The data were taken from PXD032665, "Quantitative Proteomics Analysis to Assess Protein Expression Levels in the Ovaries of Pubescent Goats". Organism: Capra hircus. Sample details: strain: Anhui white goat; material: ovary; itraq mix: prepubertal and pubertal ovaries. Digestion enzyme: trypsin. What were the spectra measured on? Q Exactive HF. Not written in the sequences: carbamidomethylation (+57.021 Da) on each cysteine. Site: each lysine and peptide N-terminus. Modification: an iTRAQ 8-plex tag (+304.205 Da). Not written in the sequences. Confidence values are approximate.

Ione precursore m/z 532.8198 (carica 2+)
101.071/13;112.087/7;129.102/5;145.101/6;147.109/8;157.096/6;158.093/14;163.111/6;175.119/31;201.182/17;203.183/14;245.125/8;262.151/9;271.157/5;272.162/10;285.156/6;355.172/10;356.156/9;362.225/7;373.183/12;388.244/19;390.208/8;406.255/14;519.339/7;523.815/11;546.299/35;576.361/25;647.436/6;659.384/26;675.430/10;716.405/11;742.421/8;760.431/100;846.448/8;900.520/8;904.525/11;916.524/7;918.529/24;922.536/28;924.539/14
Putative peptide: TIGVQSR (80%); else TLGVQSR (15%)
The I/L forms fit the peaks equally well.
Neutral mass: 1063.625 Da
Peaks accounted for (top candidate):
imm(Q)	101.071
imm(R-NH3)	112.087
y1-NH3	158.093
y1	175.119
y2-NH3	245.125
y2	262.151
internal GVQ	285.156
y3-NH3	373.183
y3	390.208
b1	406.255
b2	519.339
parent-H2O 2+	523.815
y5	546.299
b3	576.361
a4	647.436
y6	659.384
b4	675.430